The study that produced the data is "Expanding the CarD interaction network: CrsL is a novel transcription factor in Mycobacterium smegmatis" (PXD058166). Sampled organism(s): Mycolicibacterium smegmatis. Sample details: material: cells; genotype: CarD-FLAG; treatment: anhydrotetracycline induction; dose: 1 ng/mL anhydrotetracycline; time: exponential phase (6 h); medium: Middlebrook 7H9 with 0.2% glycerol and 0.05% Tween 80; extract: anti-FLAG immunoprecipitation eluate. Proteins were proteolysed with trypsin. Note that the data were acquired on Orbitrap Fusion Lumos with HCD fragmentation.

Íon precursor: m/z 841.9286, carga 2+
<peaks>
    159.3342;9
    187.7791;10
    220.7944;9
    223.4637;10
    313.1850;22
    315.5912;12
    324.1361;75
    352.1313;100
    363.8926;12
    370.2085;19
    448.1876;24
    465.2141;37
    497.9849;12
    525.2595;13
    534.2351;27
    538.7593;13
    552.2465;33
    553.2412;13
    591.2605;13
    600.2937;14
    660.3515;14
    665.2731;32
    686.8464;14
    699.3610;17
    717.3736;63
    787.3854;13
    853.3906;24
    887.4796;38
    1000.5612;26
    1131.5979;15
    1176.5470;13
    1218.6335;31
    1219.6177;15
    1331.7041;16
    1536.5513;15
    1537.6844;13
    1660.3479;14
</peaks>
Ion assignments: 313.1850 (int(PSK)); 324.1361 (a2); 352.1313 (b2); 370.2085 (int(GPSK)); 465.2141 (b3); 534.2351 (b4-H2O); 552.2465 (b4); 660.3515 (y6); 665.2731 (b5-H2O); 699.3610 (y7-H2O); 717.3736 (y7); 853.3906 (b7); 887.4796 (y9); 1000.5612 (y10); 1131.5979 (y11); 1218.6335 (y12); 1331.7041 (y13)
First choice: (+57.02)-M(+15.99)FLSMLGIGPSKTEV 75%; other 25%